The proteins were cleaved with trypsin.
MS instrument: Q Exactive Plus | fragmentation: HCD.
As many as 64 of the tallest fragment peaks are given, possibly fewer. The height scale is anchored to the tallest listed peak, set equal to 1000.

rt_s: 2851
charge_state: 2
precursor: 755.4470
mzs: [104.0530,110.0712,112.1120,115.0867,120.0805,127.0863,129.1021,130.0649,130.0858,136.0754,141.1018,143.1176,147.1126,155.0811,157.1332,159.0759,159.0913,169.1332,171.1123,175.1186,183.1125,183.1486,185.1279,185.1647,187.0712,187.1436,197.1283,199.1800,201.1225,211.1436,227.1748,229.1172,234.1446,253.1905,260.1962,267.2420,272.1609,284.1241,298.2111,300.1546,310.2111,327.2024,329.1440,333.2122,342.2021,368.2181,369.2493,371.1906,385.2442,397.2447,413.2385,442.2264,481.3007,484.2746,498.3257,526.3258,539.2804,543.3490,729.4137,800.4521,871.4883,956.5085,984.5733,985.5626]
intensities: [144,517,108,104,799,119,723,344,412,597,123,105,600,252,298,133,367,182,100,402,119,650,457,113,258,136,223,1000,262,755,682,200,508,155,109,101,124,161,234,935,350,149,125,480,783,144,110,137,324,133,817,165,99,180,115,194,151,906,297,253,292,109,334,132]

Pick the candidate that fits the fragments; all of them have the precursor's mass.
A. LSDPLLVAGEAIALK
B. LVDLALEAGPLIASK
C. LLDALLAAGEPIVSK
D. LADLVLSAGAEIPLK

C

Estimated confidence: very high, 99%
What each peak is: y1-H2O 129.1021; y1-NH3 130.0858; y1 147.1126; a2 199.1800; b2 227.1748; y2 234.1446; int(GEP) 284.1241; int(ALL) 298.2111; int(LDA) 300.1546; int(PIV) 310.2111; int(AAGE) 329.1440; y3 333.2122; b3 342.2021; int(ALLA) 369.2493; a4 385.2442; int(PIVS) 397.2447; b4 413.2385; y10-NH3(2+) 484.2746; a5 498.3257; b5 526.3258; y5 543.3490; y7 729.4137; y8 800.4521; y9 871.4883; y10 984.5733